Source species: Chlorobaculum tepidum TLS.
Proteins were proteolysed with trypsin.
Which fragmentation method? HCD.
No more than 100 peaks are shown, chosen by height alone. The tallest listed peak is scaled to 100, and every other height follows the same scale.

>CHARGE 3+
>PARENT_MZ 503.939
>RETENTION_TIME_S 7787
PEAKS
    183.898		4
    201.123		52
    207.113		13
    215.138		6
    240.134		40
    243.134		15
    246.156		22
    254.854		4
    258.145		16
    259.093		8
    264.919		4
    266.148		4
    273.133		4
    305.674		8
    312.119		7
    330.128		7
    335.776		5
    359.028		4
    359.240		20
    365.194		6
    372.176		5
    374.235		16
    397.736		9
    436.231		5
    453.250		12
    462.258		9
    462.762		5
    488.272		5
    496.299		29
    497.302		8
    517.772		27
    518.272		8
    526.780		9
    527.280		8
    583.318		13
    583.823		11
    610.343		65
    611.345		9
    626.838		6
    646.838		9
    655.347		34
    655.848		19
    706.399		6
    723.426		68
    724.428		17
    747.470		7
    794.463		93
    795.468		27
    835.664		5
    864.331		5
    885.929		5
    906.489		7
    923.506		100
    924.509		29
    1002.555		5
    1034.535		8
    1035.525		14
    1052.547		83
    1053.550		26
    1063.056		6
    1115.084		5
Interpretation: TVGSLEEALNHIAR
Probability correct: 0.99
Runners-up: none close
PTMs: none
Formula: C64H108N20O22
Intensity explained: 90%
Peaks accounted for: 201.123 = b2 | 215.138 = int(LE-CO) | 240.134 = b3-H2O | 243.134 = int(LE) | 246.156 = y2 | 258.145 = b3 | 259.093 = int(EE) | 305.674 = y5^2+ | 312.119 = int(EEA-H2O) | 330.128 = int(EEA) | 359.240 = y3 | 365.194 = int(LNH) | 372.176 = int(LEE) | 397.736 = y7^2+ | 436.231 = int(ALNH) | 453.250 = y8-H2O^2+ | 462.258 = y8^2+ | 462.762 = y8^2+ isotope | 496.299 = y4 | 497.302 = y4 isotope | 517.772 = y9-H2O^2+ | 518.272 = y9-H2O^2+ isotope | 526.780 = y9^2+ | 527.280 = y9^2+ isotope | 583.318 = y10^2+ | 583.823 = y10^2+ isotope | 610.343 = y5 | 611.345 = y5 isotope | 626.838 = y11^2+ | 646.838 = y12-NH3^2+ | 655.347 = y12^2+ | 655.848 = y12^2+ isotope | 706.399 = y6-NH3 | 723.426 = y6 | 724.428 = y6 isotope | 794.463 = y7 | 795.468 = y7 isotope | 923.506 = y8 | 924.509 = y8 isotope | 1034.535 = y9-H2O | 1035.525 = y9-NH3 | 1052.547 = y9 | 1053.550 = y9 isotope